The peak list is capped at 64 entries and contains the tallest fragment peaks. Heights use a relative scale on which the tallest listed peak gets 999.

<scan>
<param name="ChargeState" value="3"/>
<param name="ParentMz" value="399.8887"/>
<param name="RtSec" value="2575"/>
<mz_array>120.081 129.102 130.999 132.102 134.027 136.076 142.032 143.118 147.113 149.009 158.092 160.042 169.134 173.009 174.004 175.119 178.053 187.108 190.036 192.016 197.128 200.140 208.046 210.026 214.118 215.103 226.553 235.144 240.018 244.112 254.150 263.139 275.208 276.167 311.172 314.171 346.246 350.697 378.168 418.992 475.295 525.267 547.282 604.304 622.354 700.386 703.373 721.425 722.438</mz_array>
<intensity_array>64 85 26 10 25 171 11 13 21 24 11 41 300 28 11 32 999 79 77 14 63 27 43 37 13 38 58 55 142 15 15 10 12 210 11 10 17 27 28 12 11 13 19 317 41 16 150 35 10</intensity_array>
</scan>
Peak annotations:
147.11  y1
275.21  y2
346.25  y3
475.30  y4
622.35  y5
721.43  y6
263.14  b2
378.17  b3
129.10  y1-H2O
235.14  a2
120.08  F immonium
136.08  Y immonium
Leading candidate: YVDVVFEAKK, 90%
Elemental formula: C57H88N12O16
Calculated mass: 1196.6441 Da
Error: +0.1 ppm
Bonds covered: 8 of 9
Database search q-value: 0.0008
From protein: PTS fructose transporter subunit IIBC (CBS1_05285, A0ABX5QRU9)
Position in protein: 104-113
Organism: Fervidobacterium changbaicum
Peptide ends: one end was not made by the enzyme

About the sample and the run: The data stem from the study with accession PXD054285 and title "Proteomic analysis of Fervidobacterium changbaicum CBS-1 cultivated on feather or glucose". Sample from Fervidobacterium changbaicum. Conditions of this sample: strain: CBS-1; genome: CP026721. Digest: trypsin. The mass spectrometer used for acquisition was Orbitrap Exploris 480.